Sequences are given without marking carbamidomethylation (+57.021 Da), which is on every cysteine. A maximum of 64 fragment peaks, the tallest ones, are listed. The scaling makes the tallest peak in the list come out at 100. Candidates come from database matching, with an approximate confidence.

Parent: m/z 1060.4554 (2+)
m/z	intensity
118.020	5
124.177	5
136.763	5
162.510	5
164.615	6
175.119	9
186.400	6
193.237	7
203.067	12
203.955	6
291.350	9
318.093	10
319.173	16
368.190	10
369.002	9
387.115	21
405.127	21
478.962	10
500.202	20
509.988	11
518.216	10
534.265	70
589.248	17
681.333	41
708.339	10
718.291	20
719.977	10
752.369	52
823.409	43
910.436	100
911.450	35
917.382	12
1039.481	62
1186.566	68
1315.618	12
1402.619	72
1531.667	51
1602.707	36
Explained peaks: {"y1 +R": 175.12, "y3 +GS": 319.17, "y5 +SQ": 534.27, "y6 +F": 681.33, "y7 +A": 752.37, "y8 +A": 823.41, "y9 +S": 910.44, "y10 +E": 1039.48, "y11 +F": 1186.57, "y13 +SE": 1402.62, "y14 +E": 1531.67, "y15 +A": 1602.71, "b2 +DS": 203.07, "b3 +D": 318.09, "b4 +S": 405.13, "b5 +L": 518.22, "b6 +A": 589.25, "b7 +E": 718.29, "b4-H2O": 387.12, "b5-H2O": 500.20}
ID: DSDSLAESEFESAAFSQGSR (99%)
Chemical formula: C87H130N24O38 | Calculated monoisotopic mass: 2118.8978 Da | Precursor error: -0.7 ppm | Matched intensity: 81% | Taxon: Homo sapiens | Observed mass: 2118.896 Da | Order not shown by the fragments: D1-S2, S8-E9, S16-Q17, G18-S19

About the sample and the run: Source organism: Homo sapiens. Proteolysis: trypsin. Fragment ions were generated by HCD.